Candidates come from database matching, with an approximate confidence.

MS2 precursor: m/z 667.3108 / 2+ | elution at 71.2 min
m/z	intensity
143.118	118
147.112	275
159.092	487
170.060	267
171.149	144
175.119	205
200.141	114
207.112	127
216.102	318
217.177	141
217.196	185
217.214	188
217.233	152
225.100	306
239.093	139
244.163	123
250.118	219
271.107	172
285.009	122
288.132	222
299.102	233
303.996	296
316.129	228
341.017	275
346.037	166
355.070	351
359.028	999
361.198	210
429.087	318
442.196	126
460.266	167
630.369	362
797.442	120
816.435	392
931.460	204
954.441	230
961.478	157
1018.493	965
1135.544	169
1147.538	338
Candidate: WESDGEGLVWR (almost certain, 99%)
Mods: none; Monoisotopic mass: 1332.6099 Da; Bonds covered: 8 of 10; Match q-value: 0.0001; Protein match: alpha-mannosidase (MAN2C1, F1MWT0); Residues: 101-111; Stretches of unproven order: G5-E6, G7-L8
Peak assignments: {"y1 +R": 175.119, "y2 +W": 361.198, "y3 +V": 460.266, "y5 +GL": 630.369, "y7 +GE": 816.435, "y8 +D": 931.460, "y9 +S": 1018.493, "y10 +E": 1147.538, "b2 +WE": 316.129, "a2": 288.132, "imm. W": 159.092}

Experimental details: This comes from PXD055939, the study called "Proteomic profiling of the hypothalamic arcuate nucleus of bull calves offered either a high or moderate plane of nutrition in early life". The sample is from Bos taurus. Tissue homogenised with beads, protein extracted and digested with the PreOmics iST kit; peptides in 3% acetonitrile/0.1% formic acid analysed by label-free nanoLC-MS/MS on an M-Class UPLC coupled to a Q Exactive HF-X; MaxQuant/Andromeda search. Experimental condition: material: hypothalamic arcuate nucleus. The protein sample was treated with trypsin for digestion. Ion dissociation was performed by HCD.